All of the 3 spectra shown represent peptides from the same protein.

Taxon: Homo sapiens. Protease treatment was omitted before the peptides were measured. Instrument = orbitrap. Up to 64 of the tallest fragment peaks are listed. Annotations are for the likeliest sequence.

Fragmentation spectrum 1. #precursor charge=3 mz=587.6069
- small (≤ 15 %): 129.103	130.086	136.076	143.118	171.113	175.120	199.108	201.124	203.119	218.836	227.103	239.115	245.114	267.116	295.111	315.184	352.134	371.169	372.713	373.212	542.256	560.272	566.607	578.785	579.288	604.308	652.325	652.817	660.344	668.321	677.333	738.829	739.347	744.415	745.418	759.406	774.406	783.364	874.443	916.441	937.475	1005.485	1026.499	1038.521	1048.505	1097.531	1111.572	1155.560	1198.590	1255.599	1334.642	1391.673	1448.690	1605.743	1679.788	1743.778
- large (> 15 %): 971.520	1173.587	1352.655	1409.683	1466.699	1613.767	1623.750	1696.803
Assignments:
783.364  y7
1026.499  y9 +SR
1097.531  y10 +A
1198.590  y11 +T
1255.599  y12 +G
1352.655  y13 +P
1409.683  y14 +G
1466.699  y15 +G
1613.767  y16 +F
295.111  b2 +M[Oxidation]F
352.134  b3 +G
1334.642  y13-H2O
668.321  y13-NH3 2+
1391.673  y14-H2O
1448.690  y15-H2O
267.116  a2
136.076  imm(Y)
Proposed sequence: M[Oxidation]FGGPGTASRPSSSRSY (0.99)

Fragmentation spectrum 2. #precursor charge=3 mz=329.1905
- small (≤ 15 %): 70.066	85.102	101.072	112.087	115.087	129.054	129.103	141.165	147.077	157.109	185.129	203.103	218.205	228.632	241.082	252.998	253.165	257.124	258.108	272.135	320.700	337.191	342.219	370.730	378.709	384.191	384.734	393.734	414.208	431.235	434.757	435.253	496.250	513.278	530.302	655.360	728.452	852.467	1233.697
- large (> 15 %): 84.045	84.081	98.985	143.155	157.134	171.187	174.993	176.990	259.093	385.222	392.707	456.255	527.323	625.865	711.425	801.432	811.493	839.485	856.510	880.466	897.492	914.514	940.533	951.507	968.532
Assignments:
147.077  y1 +Q
431.235  y3 +RQ
530.302  y4 +V
801.432  y6 +RD
914.514  y7 +L
185.129  b2 +AL
456.255  b4 +RD
228.632  b4 2+
711.425  b6 +VR
839.485  b7 +Q
257.124  y2-H2O
258.108  y2-NH3
414.208  y3-NH3
513.278  y4-NH3
392.707  y6-NH3 2+
897.492  y7-NH3
157.134  a2
811.493  a7
385.222  LRD internal
84.045  imm(Q-NH3)
101.072  imm(Q)
112.087  imm(R-NH3)
Proposed sequence: ALRDVRQQ (0.99)

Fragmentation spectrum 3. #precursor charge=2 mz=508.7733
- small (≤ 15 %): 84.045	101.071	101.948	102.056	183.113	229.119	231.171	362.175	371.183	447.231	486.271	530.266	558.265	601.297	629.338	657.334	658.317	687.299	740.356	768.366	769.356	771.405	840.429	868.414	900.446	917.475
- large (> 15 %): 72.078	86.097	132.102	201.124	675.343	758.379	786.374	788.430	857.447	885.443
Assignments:
132.102  y1 +I
231.171  y2 +V
788.430  y7
917.475  y8 +E
229.119  b2 +VE
486.271  b4 +TR
601.297  b5 +D
658.317  b6 +G
786.374  b7 +Q
885.443  b8 +V
771.405  y7-NH3
900.446  y8-NH3
768.366  b7-H2O
769.356  b7-NH3
868.414  b8-NH3
201.124  a2
758.379  a7
857.447  a8
84.045  imm(E-H2O)
86.097  imm(L/I)
101.071  imm(Q)
102.056  imm(E)
Proposed sequence: VETRDGQVI (0.99)

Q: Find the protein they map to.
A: Vimentin (VIM, P08670).

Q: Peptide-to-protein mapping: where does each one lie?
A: MFGGPGTASRPSSSRSY (14-30), ALRDVRQQ (268-275), VETRDGQVI (447-455).

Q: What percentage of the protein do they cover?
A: A total of 34 of 466 residues (7%).